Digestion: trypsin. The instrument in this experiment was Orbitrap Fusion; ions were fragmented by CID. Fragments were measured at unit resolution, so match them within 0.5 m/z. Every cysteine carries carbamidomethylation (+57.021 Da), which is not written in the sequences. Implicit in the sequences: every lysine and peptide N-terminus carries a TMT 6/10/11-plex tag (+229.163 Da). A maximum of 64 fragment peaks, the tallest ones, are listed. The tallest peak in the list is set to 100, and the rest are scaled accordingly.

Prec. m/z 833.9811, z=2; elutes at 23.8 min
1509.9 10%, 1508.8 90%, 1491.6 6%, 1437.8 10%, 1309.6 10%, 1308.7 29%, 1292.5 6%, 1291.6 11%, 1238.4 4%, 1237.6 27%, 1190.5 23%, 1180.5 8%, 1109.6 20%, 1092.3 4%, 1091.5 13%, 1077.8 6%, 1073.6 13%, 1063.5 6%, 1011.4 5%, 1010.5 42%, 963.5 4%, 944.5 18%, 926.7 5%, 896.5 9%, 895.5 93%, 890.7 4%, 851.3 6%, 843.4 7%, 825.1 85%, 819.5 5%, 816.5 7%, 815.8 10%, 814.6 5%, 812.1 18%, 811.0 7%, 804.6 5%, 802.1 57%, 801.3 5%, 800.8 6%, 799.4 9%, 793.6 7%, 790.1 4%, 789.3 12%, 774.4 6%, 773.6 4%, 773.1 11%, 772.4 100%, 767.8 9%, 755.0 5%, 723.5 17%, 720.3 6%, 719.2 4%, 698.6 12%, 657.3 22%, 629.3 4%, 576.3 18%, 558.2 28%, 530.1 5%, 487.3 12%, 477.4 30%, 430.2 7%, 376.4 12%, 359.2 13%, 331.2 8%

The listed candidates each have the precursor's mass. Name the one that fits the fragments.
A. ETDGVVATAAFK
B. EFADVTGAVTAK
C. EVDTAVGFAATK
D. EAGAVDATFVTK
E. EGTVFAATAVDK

D
Matched b and y ion counts: 6 for A, 4 for B, 6 for C, 21 for D and 6 for E.

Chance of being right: 99%
Peak identities: 376.4 is y1 +K | 477.4 is y2 +T | 576.3 is y3 +V | 723.5 is y4 +F | 895.5 is y6 +AT | 1010.5 is y7 +D | 1109.6 is y8 +V | 1180.5 is y9 +A | 1237.6 is y10 +G | 1308.7 is y11 +A | 359.2 is b1 +E | 430.2 is b2 +A | 487.3 is b3 +G | 558.2 is b4 +A | 657.3 is b5 +V | 772.4 is b6 +D | 843.4 is b7 +A | 944.5 is b8 +T | 1091.5 is b9 +F | 1190.5 is b10 +V | 1291.6 is b11 +T | 1073.6 is b9-H2O | 331.2 is a1 | 530.1 is a4 | 629.3 is a5 | 1063.5 is a9 | 825.1 is prec-H2O++ | 896.5 is y6 13C | 1011.4 is y7 13C | 1092.3 is b9 13C | 1238.4 is y10 13C | 1292.5 is b11 13C | 1309.6 is y11 13C